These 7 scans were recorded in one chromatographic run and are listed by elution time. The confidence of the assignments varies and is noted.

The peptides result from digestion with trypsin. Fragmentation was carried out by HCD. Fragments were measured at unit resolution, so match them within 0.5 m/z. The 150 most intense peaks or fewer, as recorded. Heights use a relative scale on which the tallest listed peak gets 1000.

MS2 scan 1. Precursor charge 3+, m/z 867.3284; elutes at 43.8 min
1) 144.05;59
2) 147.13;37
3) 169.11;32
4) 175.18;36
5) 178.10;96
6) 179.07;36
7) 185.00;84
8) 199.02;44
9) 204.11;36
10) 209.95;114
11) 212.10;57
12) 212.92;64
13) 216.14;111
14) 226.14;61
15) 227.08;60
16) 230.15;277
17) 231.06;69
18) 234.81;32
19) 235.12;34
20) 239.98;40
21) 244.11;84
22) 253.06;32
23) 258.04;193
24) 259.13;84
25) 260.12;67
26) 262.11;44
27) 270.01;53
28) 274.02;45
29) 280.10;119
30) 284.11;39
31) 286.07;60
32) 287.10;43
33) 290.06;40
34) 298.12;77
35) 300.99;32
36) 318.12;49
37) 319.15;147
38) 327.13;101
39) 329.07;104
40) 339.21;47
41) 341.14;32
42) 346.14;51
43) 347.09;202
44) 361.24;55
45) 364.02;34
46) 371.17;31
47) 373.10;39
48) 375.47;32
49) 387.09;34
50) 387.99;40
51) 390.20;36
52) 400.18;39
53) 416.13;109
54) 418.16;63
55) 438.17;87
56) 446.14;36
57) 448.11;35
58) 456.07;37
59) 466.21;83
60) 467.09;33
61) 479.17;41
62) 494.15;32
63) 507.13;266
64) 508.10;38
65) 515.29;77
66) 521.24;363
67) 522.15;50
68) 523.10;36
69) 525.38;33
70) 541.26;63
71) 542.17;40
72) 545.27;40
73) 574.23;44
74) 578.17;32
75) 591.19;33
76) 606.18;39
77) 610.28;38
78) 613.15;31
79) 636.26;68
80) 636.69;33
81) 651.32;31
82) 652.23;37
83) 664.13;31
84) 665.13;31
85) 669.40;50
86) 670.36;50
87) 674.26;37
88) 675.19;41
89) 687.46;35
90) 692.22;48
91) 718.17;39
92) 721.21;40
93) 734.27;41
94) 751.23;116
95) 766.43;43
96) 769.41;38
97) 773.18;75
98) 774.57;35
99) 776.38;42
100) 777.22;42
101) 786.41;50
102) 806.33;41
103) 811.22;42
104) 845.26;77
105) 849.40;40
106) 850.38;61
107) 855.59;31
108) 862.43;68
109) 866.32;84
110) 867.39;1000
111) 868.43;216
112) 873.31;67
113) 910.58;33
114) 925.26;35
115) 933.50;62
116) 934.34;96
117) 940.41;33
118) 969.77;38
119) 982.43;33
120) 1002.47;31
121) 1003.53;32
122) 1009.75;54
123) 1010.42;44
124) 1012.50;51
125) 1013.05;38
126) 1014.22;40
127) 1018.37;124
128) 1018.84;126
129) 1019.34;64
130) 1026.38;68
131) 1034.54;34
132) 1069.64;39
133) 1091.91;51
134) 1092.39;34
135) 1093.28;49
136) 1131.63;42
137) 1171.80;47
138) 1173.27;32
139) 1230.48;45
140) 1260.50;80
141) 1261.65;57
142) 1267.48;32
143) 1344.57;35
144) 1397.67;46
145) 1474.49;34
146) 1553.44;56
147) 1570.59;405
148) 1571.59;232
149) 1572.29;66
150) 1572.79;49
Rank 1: GAEC(+57.02)FPAC(+57.02)HPENGFC(+57.02)DDDSVC(+57.02)R, 99%
Molecular formula: C104H150N32O39S4
Monoisotopic mass: 2598.9621 Da
Peak annotations: 175.18 y1; 230.15 a3; 258.04 b3; 318.12 y2-17; 418.16 b4; 521.24 y4; 522.15 y4 13C; 636.26 y5; 734.27 y6-17; 751.23 y6; 934.34 y15^2+; 969.77 y16^2+; 1002.47 a9; 1018.84 y17^2+; 1026.38 y8; 1091.91 y18^2+; 1230.48 y10; 1344.57 y11; 1570.59 y13; 1571.59 y13 13C

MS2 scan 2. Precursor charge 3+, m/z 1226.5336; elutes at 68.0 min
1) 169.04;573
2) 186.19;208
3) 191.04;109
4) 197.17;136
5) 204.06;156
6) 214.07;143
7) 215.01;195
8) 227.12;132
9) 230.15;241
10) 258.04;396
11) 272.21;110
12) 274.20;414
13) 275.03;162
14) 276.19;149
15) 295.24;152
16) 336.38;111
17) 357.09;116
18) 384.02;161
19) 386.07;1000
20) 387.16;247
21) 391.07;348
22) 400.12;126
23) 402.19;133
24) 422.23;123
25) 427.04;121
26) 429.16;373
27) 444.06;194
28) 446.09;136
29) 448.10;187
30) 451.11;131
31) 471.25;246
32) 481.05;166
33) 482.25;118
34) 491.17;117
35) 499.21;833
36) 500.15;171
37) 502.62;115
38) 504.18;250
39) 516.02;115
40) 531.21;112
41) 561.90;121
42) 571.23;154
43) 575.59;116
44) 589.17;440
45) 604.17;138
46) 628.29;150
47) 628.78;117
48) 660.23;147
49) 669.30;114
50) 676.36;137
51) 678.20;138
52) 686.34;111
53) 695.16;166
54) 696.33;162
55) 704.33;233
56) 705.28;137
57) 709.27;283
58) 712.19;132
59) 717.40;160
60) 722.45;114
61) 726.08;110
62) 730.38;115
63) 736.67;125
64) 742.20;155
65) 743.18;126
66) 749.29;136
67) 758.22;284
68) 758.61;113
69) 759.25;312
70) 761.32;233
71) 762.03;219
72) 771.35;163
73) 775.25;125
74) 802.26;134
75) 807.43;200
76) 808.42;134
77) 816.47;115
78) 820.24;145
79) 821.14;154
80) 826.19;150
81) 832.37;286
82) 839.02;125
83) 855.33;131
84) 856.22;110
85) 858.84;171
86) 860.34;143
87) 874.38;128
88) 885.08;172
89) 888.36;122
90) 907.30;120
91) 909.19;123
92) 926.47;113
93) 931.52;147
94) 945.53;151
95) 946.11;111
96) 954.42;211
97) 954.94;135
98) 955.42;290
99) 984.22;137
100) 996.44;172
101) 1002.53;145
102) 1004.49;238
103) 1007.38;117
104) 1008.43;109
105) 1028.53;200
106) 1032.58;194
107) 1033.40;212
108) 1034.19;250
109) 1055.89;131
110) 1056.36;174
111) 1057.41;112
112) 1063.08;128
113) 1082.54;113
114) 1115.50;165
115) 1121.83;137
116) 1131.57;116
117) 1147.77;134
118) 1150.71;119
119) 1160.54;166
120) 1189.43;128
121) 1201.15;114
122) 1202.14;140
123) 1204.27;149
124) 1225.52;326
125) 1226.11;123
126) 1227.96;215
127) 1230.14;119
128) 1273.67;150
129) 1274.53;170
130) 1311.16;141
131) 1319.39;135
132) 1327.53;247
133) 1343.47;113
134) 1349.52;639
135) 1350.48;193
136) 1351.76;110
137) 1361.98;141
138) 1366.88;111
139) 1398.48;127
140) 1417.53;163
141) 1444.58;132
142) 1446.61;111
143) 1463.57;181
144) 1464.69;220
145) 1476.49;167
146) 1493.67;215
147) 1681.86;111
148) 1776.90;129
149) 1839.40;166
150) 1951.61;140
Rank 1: PVPC(+57.02)QIC(+57.02)VC(+57.02)DNGNVLC(+57.02)DDVIC(+57.02)DELKDC(+57.02)PNAK, 90%
Molecular formula: C148H241N43O54S6
Monoisotopic mass: 3676.5758 Da
Peak annotations: 169.04 a2; 197.17 b2; 295.24 y5^2+; 429.16 y4; 571.23 y5-18; 589.17 y5; 704.33 y6; 705.28 y6 13C; 832.37 y7; 839.02 y14^2+; 855.33 b7; 945.53 y8; 954.42 b8; 1082.54 y18^2+; 1189.43 y10; 1343.47 b11; 1349.52 y11; 1350.48 y11 13C; 1444.58 y12-18

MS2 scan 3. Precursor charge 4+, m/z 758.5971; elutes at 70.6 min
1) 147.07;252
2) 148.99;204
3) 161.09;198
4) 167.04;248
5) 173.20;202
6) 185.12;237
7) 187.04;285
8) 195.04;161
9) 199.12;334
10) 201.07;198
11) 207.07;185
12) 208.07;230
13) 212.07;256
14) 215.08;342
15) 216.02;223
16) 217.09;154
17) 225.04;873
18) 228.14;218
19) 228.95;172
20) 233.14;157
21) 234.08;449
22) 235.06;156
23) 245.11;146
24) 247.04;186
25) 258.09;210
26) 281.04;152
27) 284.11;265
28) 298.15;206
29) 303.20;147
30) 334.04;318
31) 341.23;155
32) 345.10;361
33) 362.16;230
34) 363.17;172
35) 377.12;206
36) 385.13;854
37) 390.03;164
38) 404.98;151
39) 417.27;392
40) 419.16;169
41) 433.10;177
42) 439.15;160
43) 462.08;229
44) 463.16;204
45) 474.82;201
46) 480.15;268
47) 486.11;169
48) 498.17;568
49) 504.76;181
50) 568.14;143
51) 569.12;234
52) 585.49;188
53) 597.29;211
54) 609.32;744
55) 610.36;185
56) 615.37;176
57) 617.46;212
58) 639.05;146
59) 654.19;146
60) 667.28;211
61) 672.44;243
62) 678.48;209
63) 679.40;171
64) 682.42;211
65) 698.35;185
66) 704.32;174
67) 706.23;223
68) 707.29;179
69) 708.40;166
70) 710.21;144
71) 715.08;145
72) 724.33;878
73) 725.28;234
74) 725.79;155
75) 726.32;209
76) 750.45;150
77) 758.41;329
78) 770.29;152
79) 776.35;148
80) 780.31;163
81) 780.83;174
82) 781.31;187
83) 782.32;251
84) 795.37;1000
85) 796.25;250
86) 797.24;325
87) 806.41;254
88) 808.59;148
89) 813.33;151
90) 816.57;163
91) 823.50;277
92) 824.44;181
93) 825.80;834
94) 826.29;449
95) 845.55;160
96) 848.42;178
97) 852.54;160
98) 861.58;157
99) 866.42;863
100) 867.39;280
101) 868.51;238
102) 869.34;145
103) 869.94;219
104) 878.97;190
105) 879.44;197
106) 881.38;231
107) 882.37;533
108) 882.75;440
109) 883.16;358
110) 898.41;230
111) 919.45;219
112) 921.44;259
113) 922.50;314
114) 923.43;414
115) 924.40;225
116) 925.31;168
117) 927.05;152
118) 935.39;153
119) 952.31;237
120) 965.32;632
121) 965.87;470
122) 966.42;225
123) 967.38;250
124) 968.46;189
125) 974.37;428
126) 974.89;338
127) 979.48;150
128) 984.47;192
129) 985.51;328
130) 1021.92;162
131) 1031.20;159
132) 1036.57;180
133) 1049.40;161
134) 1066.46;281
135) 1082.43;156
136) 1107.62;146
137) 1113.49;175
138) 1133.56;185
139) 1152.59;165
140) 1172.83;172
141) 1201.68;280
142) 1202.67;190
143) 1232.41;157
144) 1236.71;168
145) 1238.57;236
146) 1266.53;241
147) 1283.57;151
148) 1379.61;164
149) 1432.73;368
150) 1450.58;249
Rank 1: SHC(+57.02)IAEVENDEM(+57.02)PADLPSLAADFVESK, 15%; or SHC(+57.02)IAEVE(+57.02)NDEMPADLPSLAADFVESK, 15%; or SHC(+57.02)IAEVENDEMPAD(+57.02)LPSLAADFVESK, 15%; or SHC(+57.02)IAEVEND(+57.02)EMPADLPSLAADFVESK, 5%; or anything else, 50%
The fragments leave the site open.
Peak annotations (top candidate): 147.07 y1; 207.07 b2-18; 225.04 b2; 234.08 y2; 363.17 y3; 385.13 b3; 480.15 b4-18; 498.17 b4; 609.32 y5; 610.36 y5 13C; 698.35 b6; 724.33 y6; 725.28 y6 13C; 795.37 y7; 796.25 y7 13C; 797.24 b7; 848.42 y8-18; 866.42 y8; 867.39 y8 13C; 974.37 b17-18^2+; 979.48 y9; 1066.46 y10; 1266.53 b11-18

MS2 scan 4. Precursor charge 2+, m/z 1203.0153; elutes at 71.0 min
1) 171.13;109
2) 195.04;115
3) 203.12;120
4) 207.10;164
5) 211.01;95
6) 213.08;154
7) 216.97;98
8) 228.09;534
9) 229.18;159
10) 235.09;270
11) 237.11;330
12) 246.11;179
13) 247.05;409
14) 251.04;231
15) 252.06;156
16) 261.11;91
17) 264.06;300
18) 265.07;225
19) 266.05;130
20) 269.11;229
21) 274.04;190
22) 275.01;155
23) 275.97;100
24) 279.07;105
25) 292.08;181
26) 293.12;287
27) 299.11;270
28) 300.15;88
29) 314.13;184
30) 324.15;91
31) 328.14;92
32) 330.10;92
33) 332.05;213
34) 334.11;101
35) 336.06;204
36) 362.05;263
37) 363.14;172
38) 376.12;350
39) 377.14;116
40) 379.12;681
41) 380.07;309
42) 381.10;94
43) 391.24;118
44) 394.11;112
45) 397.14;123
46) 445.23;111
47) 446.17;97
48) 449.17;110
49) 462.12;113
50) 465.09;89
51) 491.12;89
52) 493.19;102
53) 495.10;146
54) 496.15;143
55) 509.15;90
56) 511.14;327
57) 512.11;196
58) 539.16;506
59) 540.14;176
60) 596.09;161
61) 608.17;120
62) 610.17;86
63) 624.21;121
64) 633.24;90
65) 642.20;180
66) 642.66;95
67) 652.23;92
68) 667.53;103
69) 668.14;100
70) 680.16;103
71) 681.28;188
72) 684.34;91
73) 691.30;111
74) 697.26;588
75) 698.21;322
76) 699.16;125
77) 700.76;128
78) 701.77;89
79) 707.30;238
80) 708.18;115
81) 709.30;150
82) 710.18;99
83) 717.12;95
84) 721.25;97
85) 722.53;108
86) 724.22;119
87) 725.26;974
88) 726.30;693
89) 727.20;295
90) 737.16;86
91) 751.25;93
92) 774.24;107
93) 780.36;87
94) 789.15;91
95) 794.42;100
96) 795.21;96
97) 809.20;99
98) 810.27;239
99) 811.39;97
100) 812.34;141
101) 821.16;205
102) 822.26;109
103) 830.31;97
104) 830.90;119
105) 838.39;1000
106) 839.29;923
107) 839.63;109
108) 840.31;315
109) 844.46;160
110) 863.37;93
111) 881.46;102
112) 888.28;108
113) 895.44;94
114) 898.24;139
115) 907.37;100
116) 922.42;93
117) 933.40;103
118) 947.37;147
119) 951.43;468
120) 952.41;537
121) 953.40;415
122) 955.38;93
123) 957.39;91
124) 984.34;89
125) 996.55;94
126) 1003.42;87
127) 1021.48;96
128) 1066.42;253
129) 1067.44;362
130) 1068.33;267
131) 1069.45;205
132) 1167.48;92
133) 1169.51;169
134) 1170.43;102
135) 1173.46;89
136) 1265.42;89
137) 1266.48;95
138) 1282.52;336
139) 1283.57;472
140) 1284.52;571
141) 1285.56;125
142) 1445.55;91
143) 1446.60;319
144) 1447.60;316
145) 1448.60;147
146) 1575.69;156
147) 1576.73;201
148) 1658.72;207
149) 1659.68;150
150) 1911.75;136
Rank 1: GNDDHWIIDTDYETYAVQYS, 99%
Molecular formula: C107H145N25O39
Monoisotopic mass: 2404.0131 Da
Peak annotations: 269.11 y2 or b3-18; 379.12 y3-18; 397.14 y3; 511.14 a5; 539.16 b5; 540.14 b5 13C; 697.26 a6; 707.30 b6-18; 725.26 b6; 810.27 a7; 838.39 b7; 933.40 b8-18; 951.43 b8; 1066.42 b9; 1167.48 b10; 1282.52 b11; 1445.55 b12

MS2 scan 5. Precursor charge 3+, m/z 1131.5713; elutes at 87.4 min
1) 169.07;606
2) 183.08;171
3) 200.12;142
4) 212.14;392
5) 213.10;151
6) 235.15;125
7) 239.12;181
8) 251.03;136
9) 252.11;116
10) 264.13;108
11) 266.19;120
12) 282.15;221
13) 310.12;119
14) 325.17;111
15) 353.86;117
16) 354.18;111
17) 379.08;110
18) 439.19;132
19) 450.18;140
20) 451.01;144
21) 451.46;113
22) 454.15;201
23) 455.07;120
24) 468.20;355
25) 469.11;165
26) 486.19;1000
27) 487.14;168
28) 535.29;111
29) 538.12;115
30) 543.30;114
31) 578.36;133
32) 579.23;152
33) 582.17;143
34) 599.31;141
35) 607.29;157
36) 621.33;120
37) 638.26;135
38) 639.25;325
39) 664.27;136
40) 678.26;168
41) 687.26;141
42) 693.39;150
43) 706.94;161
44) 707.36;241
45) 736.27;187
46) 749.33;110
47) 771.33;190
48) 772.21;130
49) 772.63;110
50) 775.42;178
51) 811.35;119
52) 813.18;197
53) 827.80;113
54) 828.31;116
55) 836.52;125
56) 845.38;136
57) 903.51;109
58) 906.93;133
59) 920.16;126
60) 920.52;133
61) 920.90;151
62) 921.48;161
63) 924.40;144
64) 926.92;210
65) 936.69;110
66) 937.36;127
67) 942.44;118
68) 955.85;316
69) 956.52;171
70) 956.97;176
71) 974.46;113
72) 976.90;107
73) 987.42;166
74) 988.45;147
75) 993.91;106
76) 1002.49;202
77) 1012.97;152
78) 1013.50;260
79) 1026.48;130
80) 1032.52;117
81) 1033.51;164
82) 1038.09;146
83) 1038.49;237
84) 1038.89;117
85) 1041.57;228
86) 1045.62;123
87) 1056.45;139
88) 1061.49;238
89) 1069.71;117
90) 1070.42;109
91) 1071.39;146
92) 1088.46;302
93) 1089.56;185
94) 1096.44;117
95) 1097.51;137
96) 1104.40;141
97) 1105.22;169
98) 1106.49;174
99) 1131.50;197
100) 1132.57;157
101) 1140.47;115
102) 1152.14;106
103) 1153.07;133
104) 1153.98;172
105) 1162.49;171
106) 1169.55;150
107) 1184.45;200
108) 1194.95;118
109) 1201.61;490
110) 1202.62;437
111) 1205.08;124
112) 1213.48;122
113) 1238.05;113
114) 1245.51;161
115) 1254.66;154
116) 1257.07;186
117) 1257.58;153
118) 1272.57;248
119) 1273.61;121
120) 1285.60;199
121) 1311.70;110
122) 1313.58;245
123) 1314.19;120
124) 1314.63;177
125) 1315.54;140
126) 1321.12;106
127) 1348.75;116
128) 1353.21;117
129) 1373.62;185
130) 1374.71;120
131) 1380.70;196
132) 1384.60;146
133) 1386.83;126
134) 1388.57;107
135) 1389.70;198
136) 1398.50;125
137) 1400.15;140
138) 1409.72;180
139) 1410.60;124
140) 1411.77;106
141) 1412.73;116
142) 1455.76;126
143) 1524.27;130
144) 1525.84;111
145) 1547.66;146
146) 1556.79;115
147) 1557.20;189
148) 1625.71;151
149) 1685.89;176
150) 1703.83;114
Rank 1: APLPNLEALHQVEIELSEHALTTDTAIHTDN, 99%
Molecular formula: C147H234N40O52
Monoisotopic mass: 3391.6896 Da
Peak annotations: 169.07 b2; 264.13 b3-18; 282.15 b3; 468.20 y4-18; 486.19 y4; 487.14 y4 13C; 578.36 a6; 599.31 y5; 706.94 b13^2+; 771.33 y7; 987.42 y9; 1070.42 y10-18; 1088.46 y10; 1089.56 y10 13C; 1105.22 y20^2+; 1153.07 b21^2+; 1201.61 y11; 1202.62 y11 13C; 1272.57 y12; 1273.61 y12 13C; 1311.70 b24^2+; 1409.72 y13; 1410.60 y13 13C; 1412.73 b13; 1525.84 b14; 1625.71 y15

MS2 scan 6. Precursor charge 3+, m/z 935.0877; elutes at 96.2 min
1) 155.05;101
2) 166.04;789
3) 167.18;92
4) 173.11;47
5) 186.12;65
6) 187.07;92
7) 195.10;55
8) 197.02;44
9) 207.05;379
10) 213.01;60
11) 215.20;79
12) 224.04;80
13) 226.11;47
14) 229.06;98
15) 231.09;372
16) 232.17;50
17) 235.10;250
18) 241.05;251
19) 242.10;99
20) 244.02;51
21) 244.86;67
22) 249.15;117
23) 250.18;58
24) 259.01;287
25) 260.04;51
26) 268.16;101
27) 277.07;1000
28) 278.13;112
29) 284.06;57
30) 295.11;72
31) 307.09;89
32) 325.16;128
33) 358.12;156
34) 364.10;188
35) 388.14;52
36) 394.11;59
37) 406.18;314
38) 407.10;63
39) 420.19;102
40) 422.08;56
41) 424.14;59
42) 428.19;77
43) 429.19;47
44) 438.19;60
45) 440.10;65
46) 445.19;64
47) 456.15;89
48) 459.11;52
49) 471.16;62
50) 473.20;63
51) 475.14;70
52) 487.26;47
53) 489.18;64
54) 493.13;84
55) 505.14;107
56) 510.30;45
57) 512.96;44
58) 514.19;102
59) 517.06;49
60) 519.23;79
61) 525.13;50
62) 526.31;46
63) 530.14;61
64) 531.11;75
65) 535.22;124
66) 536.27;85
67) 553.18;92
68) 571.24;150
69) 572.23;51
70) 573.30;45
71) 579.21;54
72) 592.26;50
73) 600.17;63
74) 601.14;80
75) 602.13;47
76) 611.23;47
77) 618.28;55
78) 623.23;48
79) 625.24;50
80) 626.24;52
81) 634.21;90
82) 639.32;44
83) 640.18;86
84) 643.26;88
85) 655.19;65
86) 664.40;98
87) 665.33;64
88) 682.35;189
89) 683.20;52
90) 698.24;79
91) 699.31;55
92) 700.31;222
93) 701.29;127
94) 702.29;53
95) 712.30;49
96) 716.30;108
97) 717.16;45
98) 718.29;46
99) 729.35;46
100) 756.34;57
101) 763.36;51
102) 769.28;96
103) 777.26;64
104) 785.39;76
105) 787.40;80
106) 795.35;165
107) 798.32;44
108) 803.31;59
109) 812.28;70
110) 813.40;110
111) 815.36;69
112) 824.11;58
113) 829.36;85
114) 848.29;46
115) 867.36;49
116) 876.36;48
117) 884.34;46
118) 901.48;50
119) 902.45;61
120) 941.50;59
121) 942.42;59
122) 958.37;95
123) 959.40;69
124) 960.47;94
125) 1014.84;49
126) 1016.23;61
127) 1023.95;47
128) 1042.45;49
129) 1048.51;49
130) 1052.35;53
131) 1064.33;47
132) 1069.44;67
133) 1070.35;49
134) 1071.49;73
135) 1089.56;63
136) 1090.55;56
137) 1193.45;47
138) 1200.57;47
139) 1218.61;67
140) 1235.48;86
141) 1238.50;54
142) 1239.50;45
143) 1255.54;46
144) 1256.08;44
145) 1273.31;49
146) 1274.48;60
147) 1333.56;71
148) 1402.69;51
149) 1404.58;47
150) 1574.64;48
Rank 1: GPSTLDELFEELDKNGDGEVSFEEF, 99%
Molecular formula: C123H179N27O48
Monoisotopic mass: 2802.2396 Da
Peak annotations: 155.05 b2; 166.04 y1; 224.04 b3-18; 277.07 y2-18; 295.11 y2; 325.16 b4-18; 406.18 y3-18; 407.10 y3-18 13C; 424.14 y3; 438.19 b5-18; 456.15 b5; 553.18 b6-18 or y4-18; 571.24 y4 or b6; 640.18 y5-18; 682.35 b7-18; 683.20 b7-18 13C; 700.31 b7; 701.29 b7 13C; 795.35 b8-18; 813.40 b8; 960.47 b9; 1023.95 b19^2+; 1071.49 b10-18; 1089.56 b10; 1200.57 b11-18; 1218.61 b11

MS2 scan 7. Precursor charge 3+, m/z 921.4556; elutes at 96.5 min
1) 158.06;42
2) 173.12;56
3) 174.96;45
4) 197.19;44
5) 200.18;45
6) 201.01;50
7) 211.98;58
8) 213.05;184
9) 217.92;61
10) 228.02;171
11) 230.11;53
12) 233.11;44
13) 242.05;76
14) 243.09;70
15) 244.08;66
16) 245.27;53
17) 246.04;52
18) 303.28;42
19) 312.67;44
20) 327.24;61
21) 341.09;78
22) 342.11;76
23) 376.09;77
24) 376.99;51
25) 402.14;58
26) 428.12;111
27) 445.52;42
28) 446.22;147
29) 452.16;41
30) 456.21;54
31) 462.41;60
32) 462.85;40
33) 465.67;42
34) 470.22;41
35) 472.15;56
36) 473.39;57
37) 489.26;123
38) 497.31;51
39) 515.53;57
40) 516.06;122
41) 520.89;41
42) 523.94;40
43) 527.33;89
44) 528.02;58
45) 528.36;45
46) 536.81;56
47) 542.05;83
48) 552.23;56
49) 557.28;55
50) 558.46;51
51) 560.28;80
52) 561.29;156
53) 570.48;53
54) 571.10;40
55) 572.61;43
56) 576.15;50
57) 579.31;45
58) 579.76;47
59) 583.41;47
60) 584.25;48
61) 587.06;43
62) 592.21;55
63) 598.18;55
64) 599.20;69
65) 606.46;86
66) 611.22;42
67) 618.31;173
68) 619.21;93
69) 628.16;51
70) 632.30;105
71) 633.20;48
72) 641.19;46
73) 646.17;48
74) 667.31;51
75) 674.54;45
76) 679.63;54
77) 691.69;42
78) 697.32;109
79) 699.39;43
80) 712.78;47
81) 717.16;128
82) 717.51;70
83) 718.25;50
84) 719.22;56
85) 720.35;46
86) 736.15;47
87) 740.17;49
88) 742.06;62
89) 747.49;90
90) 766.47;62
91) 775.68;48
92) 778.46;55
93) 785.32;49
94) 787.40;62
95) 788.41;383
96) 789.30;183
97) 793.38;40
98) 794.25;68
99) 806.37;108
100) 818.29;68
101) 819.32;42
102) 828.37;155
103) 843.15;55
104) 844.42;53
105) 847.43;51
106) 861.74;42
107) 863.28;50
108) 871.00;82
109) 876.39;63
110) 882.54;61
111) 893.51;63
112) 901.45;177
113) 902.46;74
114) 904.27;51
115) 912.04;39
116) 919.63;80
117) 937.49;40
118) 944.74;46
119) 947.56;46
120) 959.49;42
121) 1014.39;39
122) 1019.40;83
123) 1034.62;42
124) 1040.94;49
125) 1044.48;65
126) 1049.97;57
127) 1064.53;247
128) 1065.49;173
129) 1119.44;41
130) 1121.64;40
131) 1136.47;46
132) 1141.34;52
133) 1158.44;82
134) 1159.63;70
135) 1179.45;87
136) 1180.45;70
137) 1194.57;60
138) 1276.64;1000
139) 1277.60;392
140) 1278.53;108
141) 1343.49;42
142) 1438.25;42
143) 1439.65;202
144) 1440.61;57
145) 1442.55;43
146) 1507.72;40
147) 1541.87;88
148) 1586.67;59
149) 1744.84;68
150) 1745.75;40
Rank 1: (+57.02)-STLSVTC(+57.02)LVTGFYPDYIAVEWQR, 70%; or anything else, 30%
Peak annotations: 158.06 y1-17; 228.02 b2-18; 428.12 b4-18; 446.22 b4; 489.26 y3; 527.33 b5-18; 560.28 b10^2+; 618.31 y4; 619.21 y4 13C; 699.39 y5-18; 788.41 y6; 789.30 y6 13C; 806.37 b7; 901.45 y7; 902.46 y7 13C; 1064.53 y8; 1065.49 y8 13C; 1179.45 y9; 1180.45 y9 13C; 1276.64 y10; 1277.60 y10 13C; 1439.65 y11; 1440.61 y11 13C; 1586.67 y12; 1744.84 y14; 1745.75 y14 13C